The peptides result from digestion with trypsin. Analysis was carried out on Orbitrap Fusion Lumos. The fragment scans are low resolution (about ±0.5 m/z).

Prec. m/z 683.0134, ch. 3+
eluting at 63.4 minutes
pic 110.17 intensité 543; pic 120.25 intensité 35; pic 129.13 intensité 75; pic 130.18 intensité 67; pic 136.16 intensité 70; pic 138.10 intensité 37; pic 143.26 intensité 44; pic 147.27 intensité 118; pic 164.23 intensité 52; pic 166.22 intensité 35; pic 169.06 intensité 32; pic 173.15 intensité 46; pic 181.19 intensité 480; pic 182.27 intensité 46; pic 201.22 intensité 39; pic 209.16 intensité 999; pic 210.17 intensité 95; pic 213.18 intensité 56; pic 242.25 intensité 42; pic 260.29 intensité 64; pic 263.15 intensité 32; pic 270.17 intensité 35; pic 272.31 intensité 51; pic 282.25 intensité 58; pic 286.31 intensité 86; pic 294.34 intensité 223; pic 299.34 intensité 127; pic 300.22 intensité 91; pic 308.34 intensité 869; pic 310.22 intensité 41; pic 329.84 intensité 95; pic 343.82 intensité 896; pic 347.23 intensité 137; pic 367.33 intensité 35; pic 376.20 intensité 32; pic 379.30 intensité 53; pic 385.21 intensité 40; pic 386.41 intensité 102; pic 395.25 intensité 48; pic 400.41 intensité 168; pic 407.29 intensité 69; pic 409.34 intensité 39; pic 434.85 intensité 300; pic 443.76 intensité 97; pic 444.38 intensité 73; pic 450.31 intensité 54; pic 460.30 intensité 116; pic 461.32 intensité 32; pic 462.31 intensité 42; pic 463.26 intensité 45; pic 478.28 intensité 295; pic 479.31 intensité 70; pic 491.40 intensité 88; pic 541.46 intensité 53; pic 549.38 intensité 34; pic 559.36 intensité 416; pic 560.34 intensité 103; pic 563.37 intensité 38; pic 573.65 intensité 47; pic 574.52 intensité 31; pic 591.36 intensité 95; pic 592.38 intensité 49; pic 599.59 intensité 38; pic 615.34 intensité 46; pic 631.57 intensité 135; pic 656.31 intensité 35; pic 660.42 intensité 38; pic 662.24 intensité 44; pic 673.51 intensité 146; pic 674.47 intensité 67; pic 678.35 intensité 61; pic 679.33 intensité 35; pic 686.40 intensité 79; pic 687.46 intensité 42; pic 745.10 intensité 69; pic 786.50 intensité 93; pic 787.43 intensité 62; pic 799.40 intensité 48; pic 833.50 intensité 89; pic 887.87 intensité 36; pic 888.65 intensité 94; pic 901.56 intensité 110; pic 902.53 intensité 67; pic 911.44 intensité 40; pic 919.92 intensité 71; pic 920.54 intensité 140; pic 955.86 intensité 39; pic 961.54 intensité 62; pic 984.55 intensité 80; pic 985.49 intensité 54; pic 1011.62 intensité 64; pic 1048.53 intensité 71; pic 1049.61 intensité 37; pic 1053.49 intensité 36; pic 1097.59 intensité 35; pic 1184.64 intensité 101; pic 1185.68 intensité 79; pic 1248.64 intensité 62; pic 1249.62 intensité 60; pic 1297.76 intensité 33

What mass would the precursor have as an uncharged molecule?
2046.018 Da [(m/z − 1.00728) × 3].

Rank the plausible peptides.
HAPATHAISLM[Oxidation]DLNPDSLK (near certain, 99%)

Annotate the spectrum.
y1 +K at 147.27, y2 +L at 260.29, y3 +S at 347.23, y4 +D at 462.31, y5 +P at 559.36, y6 +N at 673.51, y7 +L at 786.50, y8 +D at 901.56, y9 +M[Oxidation] at 1048.53, y11 +SL at 1248.64, b2 +HA at 209.16, b5 +PAT at 478.28, b6 +H at 615.34, b6^2 at 308.34, b7 +A at 686.40, b7^2 at 343.82, b8 +I at 799.40, b8^2 at 400.41, b9^2 +S at 443.76, b12^2 +LM[Oxidation]D at 631.57, b14^2 +LN at 745.10, y1-18 at 129.13, y2-18 at 242.25, b5-18 at 460.30, b6-18^2 at 299.34, b9-18^2 at 434.85, a2 at 181.19, imm(H) at 110.17, b5-18+i at 461.32, b5+i at 479.31, y5+i at 560.34, y6+i at 674.47, b7+i at 687.46, y8+i at 902.53, y9+i at 1049.61, y11+i at 1249.62